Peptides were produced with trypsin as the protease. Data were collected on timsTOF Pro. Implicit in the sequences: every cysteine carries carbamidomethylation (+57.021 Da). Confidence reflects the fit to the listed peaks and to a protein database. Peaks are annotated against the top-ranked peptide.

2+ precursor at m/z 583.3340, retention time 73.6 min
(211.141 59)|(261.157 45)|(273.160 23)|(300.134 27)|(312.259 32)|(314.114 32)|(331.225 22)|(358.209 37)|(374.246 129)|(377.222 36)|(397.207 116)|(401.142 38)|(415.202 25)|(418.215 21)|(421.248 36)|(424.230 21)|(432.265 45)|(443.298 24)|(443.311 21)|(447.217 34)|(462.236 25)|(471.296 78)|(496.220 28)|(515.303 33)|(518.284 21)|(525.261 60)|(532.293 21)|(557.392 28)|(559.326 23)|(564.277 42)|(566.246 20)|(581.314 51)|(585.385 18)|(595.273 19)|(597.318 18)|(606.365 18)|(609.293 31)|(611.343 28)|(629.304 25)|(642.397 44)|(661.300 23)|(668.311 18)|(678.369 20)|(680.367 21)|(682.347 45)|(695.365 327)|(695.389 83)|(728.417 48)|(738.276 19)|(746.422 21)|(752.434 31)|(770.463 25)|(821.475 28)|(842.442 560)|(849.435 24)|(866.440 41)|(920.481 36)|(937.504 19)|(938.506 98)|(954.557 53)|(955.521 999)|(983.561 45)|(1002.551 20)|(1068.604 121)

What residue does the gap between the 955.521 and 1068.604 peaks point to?
The gap amounts to 113.083; the matching residue is leucine or isoleucine (L/I) at residue mass 113.084.

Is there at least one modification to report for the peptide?
Negative.

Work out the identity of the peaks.
211.14 is b2 | 261.16 is internal LF | 374.25 is internal ILF | 397.21 is y3 | 443.30 is a4 | 462.24 is internal LGQY | 471.30 is b4 | 525.26 is y4 | 564.28 is y5-H2O | 695.37 is y6 | 752.43 is b7-NH3 | 842.44 is y7 | 937.50 is y8-H2O | 938.51 is y8-NH3 | 955.52 is y8 | 1068.60 is y9

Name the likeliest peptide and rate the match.
- PILFLGQYSK (0.99)

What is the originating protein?
Iron complex outermembrane recepter protein (SAMN05444388_10522, A0A1M5NIL7), residues 340 to 349.